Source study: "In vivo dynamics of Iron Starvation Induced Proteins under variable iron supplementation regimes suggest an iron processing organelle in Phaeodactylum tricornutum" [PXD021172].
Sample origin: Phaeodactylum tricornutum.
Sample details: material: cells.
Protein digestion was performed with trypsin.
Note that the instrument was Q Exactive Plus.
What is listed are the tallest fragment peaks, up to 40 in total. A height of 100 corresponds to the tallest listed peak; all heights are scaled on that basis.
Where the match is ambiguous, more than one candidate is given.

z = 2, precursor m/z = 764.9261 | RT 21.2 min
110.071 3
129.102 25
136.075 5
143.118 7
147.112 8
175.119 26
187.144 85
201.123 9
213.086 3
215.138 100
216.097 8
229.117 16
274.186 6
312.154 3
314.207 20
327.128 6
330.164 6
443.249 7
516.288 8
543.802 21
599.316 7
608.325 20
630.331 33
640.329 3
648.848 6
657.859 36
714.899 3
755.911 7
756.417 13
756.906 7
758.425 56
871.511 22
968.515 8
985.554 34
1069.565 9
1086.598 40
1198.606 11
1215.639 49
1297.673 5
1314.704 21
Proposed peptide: TLVETNIKNNQVR
ID confidence: confident
Chemical formula: C64H113N21O22 | Monoisotopic mass: 1527.8369 Da | Matched intensity: 89% | Protein match: Small ribosomal subunit protein uS4c (rps4, A0T0H2) | Protein's organism: Phaeodactylum tricornutum | Measured neutral mass: 1527.838 Da | Stretches of unproven order: T1-L2, N10-Q11
Annotation:
b2: 215.138
a2: 187.144
y6: 758.425
y10: 1215.639
y9: 1086.598
y11++: 657.859
y8: 985.554
y5: 630.331
y1: 175.119
y7: 871.511
y11: 1314.704
y9++: 543.802
b3: 314.207
y10++: 608.325
internal VE: 229.117
precursor-NH3++: 756.417
y10-NH3: 1198.606
y9-NH3: 1069.565
internal VE-CO: 201.123
internal TN: 216.097
y4: 516.288
y10-H2O++: 599.316
b4: 443.249
internal VET: 330.164
y2: 274.186
y11-H2O++: 648.848
y11-NH3: 1297.673
internal VET-H2O: 312.154
b6-H2O: 640.329